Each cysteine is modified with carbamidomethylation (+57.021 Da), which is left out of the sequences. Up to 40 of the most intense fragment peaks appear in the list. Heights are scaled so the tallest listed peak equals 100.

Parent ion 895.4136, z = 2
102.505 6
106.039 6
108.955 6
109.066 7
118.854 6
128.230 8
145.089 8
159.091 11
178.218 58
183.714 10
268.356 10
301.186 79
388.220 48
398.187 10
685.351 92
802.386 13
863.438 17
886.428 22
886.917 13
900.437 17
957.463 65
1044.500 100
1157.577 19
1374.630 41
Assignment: WTQGCLSGGGTPAESPGK [99%]
Modified residues: only the fixed ones; Precursor mass error: +1.4 ppm; Intensity explained: 76%; Cleavages seen: 9 of 17; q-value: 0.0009; Termini: one end was not made by the enzyme
Peak identities:
1044.50 → y12
685.35 → y7
301.19 → y3
957.46 → y11
388.22 → y4
1374.63 → y15
1157.58 → y13
900.44 → y10
886.92 → precursor-17^2+
802.39 → y17^2+
159.09 → immonium W
398.19 → b3-18

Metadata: Conditions of this sample: run type: standard; material: synthetic tryptic peptide pool. Tandem mass spectra were obtained on Orbitrap Fusion ETD by means of HCD fragmentation. Source: synthetic peptides.